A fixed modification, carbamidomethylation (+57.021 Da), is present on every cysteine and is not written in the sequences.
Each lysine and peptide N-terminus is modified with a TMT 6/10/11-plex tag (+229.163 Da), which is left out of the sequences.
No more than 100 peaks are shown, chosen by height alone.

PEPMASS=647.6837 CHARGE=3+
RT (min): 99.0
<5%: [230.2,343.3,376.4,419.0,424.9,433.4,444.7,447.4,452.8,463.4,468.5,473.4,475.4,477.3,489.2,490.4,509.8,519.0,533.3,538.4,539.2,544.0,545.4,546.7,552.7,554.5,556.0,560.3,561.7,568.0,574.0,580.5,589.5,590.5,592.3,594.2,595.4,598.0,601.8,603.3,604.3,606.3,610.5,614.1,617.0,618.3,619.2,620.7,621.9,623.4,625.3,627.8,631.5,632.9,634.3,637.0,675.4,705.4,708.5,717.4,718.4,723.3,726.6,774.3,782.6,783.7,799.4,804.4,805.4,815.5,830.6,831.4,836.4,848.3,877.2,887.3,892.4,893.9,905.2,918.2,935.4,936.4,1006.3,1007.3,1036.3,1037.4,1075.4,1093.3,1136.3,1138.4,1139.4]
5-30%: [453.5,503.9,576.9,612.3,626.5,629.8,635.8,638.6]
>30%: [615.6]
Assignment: AYCVLVTGPNM(ox)GGK [0.99]
Formula: C79[13C]8H143N19[15N]2O24S2
Calculated mass: 1940.0265 Da
Mass error: +1.4 ppm
Explained intensity: 14%
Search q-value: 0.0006
From protein: DNA mismatch repair protein Msh6 (MSH6, P52701)
Observed mass: 1940.029 Da
Stretches of unproven order: A1-V6, P9-M11, G12-K14
Ions assigned: 490.4 y3 | 848.3 y6 | 424.9 y6^2+ | 905.2 y7 | 453.5 y7^2+ | 503.9 y8^2+ | 935.4 b6 | 1036.3 b7 | 538.4 b8-H2O^2+ | 936.4 b6 iso1 | 1037.4 b7 iso1

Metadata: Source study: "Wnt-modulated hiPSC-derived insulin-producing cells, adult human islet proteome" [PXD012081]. Sample species: Homo sapiens. Sample details: run type: fraction series; material: hiPSC-derived pancreatic endocrine cells and adult pancreatic islets (mixed in TMT pool); extract: basic pH reversed-phase peptide fraction. Digest: trypsin. Mass spectrometer Orbitrap Fusion, fragmentation CID. Fragment masses are of low resolution, good to about 0.5 m/z.